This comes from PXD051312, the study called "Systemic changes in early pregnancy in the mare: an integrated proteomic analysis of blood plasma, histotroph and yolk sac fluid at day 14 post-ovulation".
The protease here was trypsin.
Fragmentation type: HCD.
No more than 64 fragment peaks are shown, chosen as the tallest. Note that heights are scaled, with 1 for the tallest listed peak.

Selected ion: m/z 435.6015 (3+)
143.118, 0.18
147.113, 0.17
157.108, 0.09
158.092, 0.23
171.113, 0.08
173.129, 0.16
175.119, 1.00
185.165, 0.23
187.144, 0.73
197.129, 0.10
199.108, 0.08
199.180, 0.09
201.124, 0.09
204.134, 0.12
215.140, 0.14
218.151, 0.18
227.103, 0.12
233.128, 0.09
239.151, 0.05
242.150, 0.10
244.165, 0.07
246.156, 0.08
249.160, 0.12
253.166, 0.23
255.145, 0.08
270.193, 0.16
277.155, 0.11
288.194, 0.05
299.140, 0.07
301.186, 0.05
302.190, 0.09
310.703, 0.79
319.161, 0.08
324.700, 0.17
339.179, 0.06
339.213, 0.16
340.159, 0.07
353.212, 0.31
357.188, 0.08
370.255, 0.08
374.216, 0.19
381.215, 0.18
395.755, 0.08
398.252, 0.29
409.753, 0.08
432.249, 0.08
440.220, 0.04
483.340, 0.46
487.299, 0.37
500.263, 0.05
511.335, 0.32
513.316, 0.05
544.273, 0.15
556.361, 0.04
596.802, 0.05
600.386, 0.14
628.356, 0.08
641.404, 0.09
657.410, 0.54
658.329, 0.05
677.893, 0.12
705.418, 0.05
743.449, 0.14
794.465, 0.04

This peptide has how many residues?
Peptide length = 11 residues.

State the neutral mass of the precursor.
M = (m/z − 1.00728) × 3 = 1303.783 Da.

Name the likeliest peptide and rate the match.
LRQLHGLLQAR
Confidence in the match: 99%

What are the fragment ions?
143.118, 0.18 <int GL-CO>
147.113, 0.17 <?>
157.108, 0.09 <y1-H2O>
158.092, 0.23 <y1-NH3>
171.113, 0.08 <int GL>
173.129, 0.16 <?>
175.119, 1.00 <y1>
185.165, 0.23 <?>
187.144, 0.73 <?>
197.129, 0.10 <?>
199.108, 0.08 <?>
199.180, 0.09 <?>
201.124, 0.09 <?>
204.134, 0.12 <?>
215.140, 0.14 <?>
218.151, 0.18 <?>
227.103, 0.12 <?>
233.128, 0.09 <?>
239.151, 0.05 <?>
242.150, 0.10 <int QL>
244.165, 0.07 <?>
246.156, 0.08 <y2>
249.160, 0.12 <?>
253.166, 0.23 <b2-NH3>
255.145, 0.08 <?>
270.193, 0.16 <b2>
277.155, 0.11 <?>
288.194, 0.05 <?>
299.140, 0.07 <?>
301.186, 0.05 <?>
302.190, 0.09 <?>
310.703, 0.79 <?>
319.161, 0.08 <?>
324.700, 0.17 <b5(2+)>
339.179, 0.06 <?>
339.213, 0.16 <?>
340.159, 0.07 <?>
353.212, 0.31 <b6(2+)>
357.188, 0.08 <y3-NH3>
370.255, 0.08 <a3>
374.216, 0.19 <y3>
381.215, 0.18 <?>
395.755, 0.08 <?>
398.252, 0.29 <b3>
409.753, 0.08 <b7(2+)>
432.249, 0.08 <?>
440.220, 0.04 <?>
483.340, 0.46 <a4>
487.299, 0.37 <y4>
500.263, 0.05 <?>
511.335, 0.32 <b4>
513.316, 0.05 <?>
544.273, 0.15 <?>
556.361, 0.04 <?>
596.802, 0.05 <?>
600.386, 0.14 <y5>
628.356, 0.08 <?>
641.404, 0.09 <?>
657.410, 0.54 <y6>
658.329, 0.05 <?>
677.893, 0.12 <?>
705.418, 0.05 <b6>
743.449, 0.14 <?>
794.465, 0.04 <y7>

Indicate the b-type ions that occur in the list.
b2, b3, b4, b5, b6 and b7.

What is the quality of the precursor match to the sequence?
The expected m/z is 435.6018, making the error -0.8 ppm.

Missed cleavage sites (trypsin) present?
n = 1; after R2.

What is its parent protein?
Multiple inositol polyphosphate phosphatase 1 (MINPP1, A0A9L0TIY7), residues 103 to 113.